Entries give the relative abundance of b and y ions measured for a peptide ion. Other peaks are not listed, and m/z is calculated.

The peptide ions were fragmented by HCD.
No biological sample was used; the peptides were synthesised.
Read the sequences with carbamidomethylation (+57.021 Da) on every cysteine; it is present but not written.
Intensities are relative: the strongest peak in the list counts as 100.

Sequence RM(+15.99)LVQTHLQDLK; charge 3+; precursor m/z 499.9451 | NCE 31
147.113	31	y1
258.652	2	b4++
260.197	77	y2
304.144	2	b2
322.681	2	b5++
373.205	1	b6++
375.224	3	y3
377.216	7	y6++
417.228	5	b3
427.740	18	y7++
441.734	22	b7++
491.769	2	y8++
498.276	15	b8++
503.282	4	y4
516.296	12	b4
541.304	1	y9++
562.306	14	b9++
616.366	15	y5
619.819	100	b10++
644.355	10	b5
671.363	1	y11++
676.361	6	b11++
745.403	11	b6
753.425	9	y6
854.473	6	y7
882.461	4	b7
982.532	1	y8

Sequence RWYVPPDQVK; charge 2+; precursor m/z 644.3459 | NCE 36
147.113	36	y1
246.181	19	y2
343.188	2	b2
351.690	7	b5++
374.240	6	y3
506.251	16	b3
586.320	12	y5
605.319	100	b4
683.372	34	y6
702.372	4	b5
914.452	92	b7
1042.510	41	b8
1141.579	3	b9

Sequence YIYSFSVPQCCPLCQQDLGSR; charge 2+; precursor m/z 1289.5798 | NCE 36
175.119	7	y1
277.155	49	b2
319.172	17	y3
432.257	63	y4
440.218	5	b3
547.283	5	y5
675.342	4	y6
803.401	6	y7
859.874	6	y14++
963.431	17	y8
1173.568	38	y10
1333.599	15	y11
1493.629	7	y12
1718.741	100	y14
1904.841	5	y16

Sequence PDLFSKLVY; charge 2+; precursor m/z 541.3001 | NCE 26
182.081	100	y1
213.087	74	b2
281.150	33	y2
326.171	49	b3
344.687	1	b6++
394.234	3	y3
401.229	13	b7++
450.763	80	b8++
473.239	19	b4
522.329	7	y4
560.271	8	b5
609.361	36	y5
688.366	11	b6
756.429	53	y6
801.451	43	b7
869.513	54	y7
900.519	66	b8
984.540	34	y8

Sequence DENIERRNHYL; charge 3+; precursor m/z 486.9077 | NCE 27
132.102	18	y1
245.077	10	b2
295.165	15	y2
359.120	3	b3
429.738	18	y6++
494.260	10	y7++
514.249	5	b8++
550.802	13	y8++
582.779	100	b9++
607.823	75	y9++

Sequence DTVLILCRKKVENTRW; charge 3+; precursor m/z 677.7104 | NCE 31
205.097	2	y1
217.082	22	b2
316.150	24	b3
429.234	15	b4
462.246	1	y3
466.751	4	y7++
530.799	1	y8++
542.318	3	b5
576.289	5	y4
608.849	5	y9++
614.366	8	b10++
655.403	1	b6
663.900	2	b11++
688.864	22	y10++
705.331	7	y5
728.421	2	b12++
745.406	62	y11++
801.948	93	y12++
804.400	11	y6
858.491	100	y13++
908.025	30	y14++
932.495	3	y7
1060.590	1	y8
1099.629	2	b9

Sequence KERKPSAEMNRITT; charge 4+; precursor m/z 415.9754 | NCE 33
120.066	60	y1
221.113	10	y2
271.674	1	b4++
320.200	4	b5++
363.716	7	b6++
399.235	11	b7++
414.246	8	b3
416.552	2	y11+++
443.235	100	b11+++
463.756	31	b8++
480.930	7	b12+++
490.298	9	y4
514.612	9	b13+++
529.277	11	b9++
542.341	8	b4
586.298	10	b10++
604.341	19	y5
664.349	8	b11++
735.382	3	y6

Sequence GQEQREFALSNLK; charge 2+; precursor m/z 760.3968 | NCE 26
147.113	62	y1
186.087	11	b2
260.197	55	y2
315.130	3	b3
374.240	29	y3
461.272	77	y4
473.723	10	b8++
530.265	28	b9++
573.781	21	b10++
574.356	19	y5
599.290	11	b5
603.336	84	y10++
630.802	33	b11++
645.393	23	y6
667.857	11	y11++
687.344	60	b12++
792.461	16	y7
875.401	31	b7
921.504	6	y8
946.438	60	b8
1059.522	100	b9
1146.554	41	b10
1260.597	70	b11
1373.681	60	b12

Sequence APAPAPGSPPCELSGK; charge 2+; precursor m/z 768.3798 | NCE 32
147.113	4	y1
169.097	54	b2
204.134	9	y2
240.134	34	b3
291.166	11	y3
337.187	21	b4
404.250	3	y4
408.224	24	b5
444.218	8	y8++
533.293	3	y5
564.771	100	y11++
600.290	9	y12++
648.816	21	y13++
649.330	16	b8
684.335	8	y14++
693.324	2	y6
732.861	7	y15++
790.376	11	y7
887.429	69	y8
974.461	8	y9
1031.483	16	y10
1128.535	83	y11
1132.509	4	b12
1199.573	10	y12
1296.625	19	y13
1367.662	11	y14

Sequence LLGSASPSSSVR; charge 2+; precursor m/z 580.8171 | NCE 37
175.119	18	y1
227.175	25	b2
274.187	2	y2
284.197	6	b3
316.672	9	y6++
360.188	2	y7++
361.219	3	y3
371.229	1	b4
442.266	1	b5
448.251	4	y4
535.283	7	y5
632.336	64	y6
719.368	39	y7
790.405	22	y8
877.437	16	y9
887.447	1	b10
934.459	100	y10
1047.543	7	y11

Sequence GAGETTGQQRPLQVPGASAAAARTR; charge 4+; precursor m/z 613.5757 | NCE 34
129.066	17	b2
175.119	5	y1
186.087	17	b3
276.167	1	y2
287.675	1	y5++
315.130	7	b4
323.193	1	y6++
343.525	11	y11+++
358.712	1	y7++
402.228	2	y8++
416.178	4	b5
437.746	2	y9++
466.257	5	y10++
489.279	1	y15+++
503.305	1	y4
514.783	81	y11++
517.225	1	b6
541.313	9	y16+++
564.318	10	y12++
574.342	2	y5
583.999	16	y17+++
598.805	2	b12++
626.685	14	y18+++
628.347	8	y13++
645.379	2	y6
645.693	69	y19+++
662.834	1	b13++
679.375	70	y20+++
684.889	2	y14++
713.058	100	y21+++
716.416	2	y7
733.415	10	y15++
756.072	15	y22+++
775.079	40	y23+++
803.448	3	y8
874.485	1	y9
931.507	2	y10
1028.560	6	y11
1196.602	1	b12

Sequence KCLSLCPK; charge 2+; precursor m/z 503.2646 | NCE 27
147.113	4	y1
244.166	35	y2
289.133	12	b2
402.217	3	b3
404.196	11	y3
430.212	2	b7++
439.217	9	y7++
489.249	2	b4
517.280	5	y4
602.333	4	b5
604.312	26	y5
717.396	47	y6
762.364	19	b6
877.427	100	y7

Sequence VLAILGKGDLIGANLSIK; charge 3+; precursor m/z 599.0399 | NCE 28
147.113	3	y1
213.160	35	b2
260.197	2	y2
284.197	18	b3
347.229	4	y3
351.711	1	y7++
397.281	8	b4
408.253	4	y8++
434.269	2	b9++
460.313	1	y4
490.811	1	b10++
510.365	4	b5
567.386	1	b6
574.356	4	y5
614.867	4	y12++
643.377	24	y13++
645.393	5	y6
699.919	33	y14++
702.414	51	y7
756.461	24	y15++
768.461	4	b16++
791.980	100	y16++
815.499	7	y8
848.522	12	y17++
867.530	7	b9
928.583	2	y9
980.614	19	b10
1093.698	1	b11
1100.631	5	y11
1285.747	2	y13